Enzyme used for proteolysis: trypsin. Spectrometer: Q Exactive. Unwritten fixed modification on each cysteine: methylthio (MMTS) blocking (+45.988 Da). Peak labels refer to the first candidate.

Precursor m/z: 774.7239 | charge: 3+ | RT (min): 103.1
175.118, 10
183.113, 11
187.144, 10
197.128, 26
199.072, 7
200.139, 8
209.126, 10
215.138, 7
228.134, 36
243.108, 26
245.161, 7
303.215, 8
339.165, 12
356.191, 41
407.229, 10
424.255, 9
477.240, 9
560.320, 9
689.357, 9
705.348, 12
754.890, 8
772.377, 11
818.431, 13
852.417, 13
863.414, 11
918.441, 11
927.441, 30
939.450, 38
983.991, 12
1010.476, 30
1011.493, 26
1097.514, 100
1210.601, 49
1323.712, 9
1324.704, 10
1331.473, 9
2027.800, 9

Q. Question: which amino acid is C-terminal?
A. K, that is, lysine.

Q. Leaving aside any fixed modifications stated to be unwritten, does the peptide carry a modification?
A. No, nothing to report.

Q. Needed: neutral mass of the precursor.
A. In daltons, 2321.150, from (m/z − 1.00728) × 3.

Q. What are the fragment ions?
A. a2 at 200.14, b2 at 228.13, internal NQ at 243.11, y2 at 303.22, b3-NH3 at 339.17, b3 at 356.19, y4 at 560.32, y5 at 689.36, y13^2+ at 754.89, y6 at 852.42, y16-H2O^2+ at 918.44, y16^2+ at 927.44, y7 at 939.45, y17^2+ at 983.99, y8 at 1010.48, y9 at 1097.51, y10 at 1210.60, y11 at 1323.71, y11 M+1 at 1324.70

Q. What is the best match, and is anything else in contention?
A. LNQLESENALLSASYEQERK
P(correct): 99%

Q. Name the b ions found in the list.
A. b2 and b3.

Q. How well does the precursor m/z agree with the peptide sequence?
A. Using the theoretical m/z of 774.7239, one obtains an error of 0.0 ppm.

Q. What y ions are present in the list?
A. y2, y4, y5, y6, y7, y8, y9, y10, y11, y13, y16 and y17.

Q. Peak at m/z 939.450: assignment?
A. m/z 939.450, ion y7, the last 7 residues (SYEQERK), charge 1+.